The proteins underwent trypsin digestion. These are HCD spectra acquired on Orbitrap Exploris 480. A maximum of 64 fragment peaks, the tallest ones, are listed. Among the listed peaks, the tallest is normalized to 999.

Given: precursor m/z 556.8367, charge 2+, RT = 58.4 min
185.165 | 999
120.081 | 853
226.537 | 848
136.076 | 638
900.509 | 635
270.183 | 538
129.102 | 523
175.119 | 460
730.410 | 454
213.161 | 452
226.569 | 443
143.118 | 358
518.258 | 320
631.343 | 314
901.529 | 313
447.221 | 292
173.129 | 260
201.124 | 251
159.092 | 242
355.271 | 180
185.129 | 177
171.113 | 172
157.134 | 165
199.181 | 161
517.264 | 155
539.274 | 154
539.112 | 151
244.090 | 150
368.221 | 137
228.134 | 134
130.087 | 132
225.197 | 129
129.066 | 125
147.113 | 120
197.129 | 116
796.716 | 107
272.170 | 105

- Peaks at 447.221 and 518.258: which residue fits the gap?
  Gap of 71.037 observed, consistent with residue mass 71.037 for alanine (A).

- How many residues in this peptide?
  12 residues in total.

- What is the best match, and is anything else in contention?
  {"VLGIVLAGGEGK": "secure, 99%"}

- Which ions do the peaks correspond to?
  129.102 y1-H2O, 130.087 y1-NH3, 147.113 y1, 185.165 a2, 213.161 b2, 270.183 b3, 447.221 y5, 518.258 y6, 631.343 y7, 730.410 y8, 900.509 y10

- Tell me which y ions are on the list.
  y1, y5, y6, y7, y8 and y10.

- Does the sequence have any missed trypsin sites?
  The peptide contains none.